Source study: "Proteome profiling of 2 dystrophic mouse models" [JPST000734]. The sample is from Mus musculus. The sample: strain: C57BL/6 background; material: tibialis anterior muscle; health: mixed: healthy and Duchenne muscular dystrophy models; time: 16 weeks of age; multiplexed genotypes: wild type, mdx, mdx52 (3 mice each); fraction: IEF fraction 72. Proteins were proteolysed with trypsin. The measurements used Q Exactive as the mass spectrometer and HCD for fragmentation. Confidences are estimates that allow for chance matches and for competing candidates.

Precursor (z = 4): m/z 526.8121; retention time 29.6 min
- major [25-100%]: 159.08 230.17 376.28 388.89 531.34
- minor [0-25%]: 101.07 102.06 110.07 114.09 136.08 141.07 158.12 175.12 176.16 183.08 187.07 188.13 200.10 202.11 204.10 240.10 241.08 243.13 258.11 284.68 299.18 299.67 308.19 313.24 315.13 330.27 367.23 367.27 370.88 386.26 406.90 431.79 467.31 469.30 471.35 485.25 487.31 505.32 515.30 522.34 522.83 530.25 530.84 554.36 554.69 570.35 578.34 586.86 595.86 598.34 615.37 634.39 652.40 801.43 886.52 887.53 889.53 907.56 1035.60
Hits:
1. DAQEK(+229.16)LEQAEK(+229.16)K(+229.16)	99%
PTMs: a TMT 6/10/11-plex tag on K5, a TMT 6/10/11-plex tag on K11 and a TMT 6/10/11-plex tag on K12
Elemental formula: C83[13C]12H161N20[15N]3O29
Precursor mass error: +2.3 ppm
Bond coverage: 10 of 11
Source protein: Tropomyosin beta chain (Tpm2, P58774)
Position in protein: 66-77
Observed mass: 2103.219 Da
Order not fixed by the main ion series: D1-A2
What each peak is:
101.07 imm(Q)
102.06 imm(E)
159.08 a2
187.07 b2
230.17 intact tag
315.13 b3
367.27 y2^2
376.28 y1
431.79 y3^2
467.31 y4^2
522.34 y5-H2O^2
522.83 y5-NH3^2
531.34 y5^2
554.36 y8^3
554.69 y8^3 isotope
586.86 y6-H2O^2
595.86 y6^2
615.37 internal QEK(+229.16)
652.40 y7^2
801.43 b5